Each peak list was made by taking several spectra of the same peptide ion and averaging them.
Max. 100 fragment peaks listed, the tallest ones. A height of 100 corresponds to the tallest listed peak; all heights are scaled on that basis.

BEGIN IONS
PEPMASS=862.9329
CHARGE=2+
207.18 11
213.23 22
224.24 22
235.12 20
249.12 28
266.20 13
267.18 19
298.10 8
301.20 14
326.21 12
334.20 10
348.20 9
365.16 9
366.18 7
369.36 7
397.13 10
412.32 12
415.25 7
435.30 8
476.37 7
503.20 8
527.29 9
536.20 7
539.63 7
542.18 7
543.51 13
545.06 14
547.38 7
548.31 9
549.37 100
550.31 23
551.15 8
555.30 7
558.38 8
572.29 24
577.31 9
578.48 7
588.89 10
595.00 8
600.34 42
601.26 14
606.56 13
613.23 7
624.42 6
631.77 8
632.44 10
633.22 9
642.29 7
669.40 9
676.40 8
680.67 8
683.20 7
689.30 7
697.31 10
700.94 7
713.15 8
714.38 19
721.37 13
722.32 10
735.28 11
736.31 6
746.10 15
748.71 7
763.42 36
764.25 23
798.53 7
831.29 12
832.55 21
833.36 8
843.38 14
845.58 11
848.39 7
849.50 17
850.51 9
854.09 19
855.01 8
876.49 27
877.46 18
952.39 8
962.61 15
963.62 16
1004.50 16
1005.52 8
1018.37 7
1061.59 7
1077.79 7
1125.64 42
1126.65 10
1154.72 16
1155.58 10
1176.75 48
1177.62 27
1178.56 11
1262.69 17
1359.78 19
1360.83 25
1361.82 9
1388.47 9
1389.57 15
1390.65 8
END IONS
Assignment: AYVEHYIQGDPDL[Label:13C(6)]AK
Confidence: very strong, 98%
PTMs: a heavy SILAC label on L13 | Chemical formula: C72[13C]6H115N19O25 | Theoretical neutral mass: 1723.8513 Da | Residues the ladder does not order: A1-Y2, P11-K15
Matched peaks:
a(2)	207.18
b(2)	235.12
b(3)	334.20
y(5)	549.37
y(5) isotope	550.31
a(5)	572.29
b(5)	600.34
b(5) isotope	601.26
y(7)	721.37
b(6)	763.42
b(6) isotope	764.25
a(7)	848.39
y(8)	849.50
y(8) isotope	850.51
parent-H2O++	854.09
b(7)	876.49
b(7) isotope	877.46
y(9)	962.61
b(8)	1004.50
b(8) isotope	1005.52
b(9)	1061.59
y(10)	1125.64
y(10) isotope	1126.65
b(10)	1176.75
b(10) isotope	1177.62
y(11)	1262.69

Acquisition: The sample comes from Escherichia coli. Fragment ions were generated by HCD. Fragment tolerance: 0.5 m/z.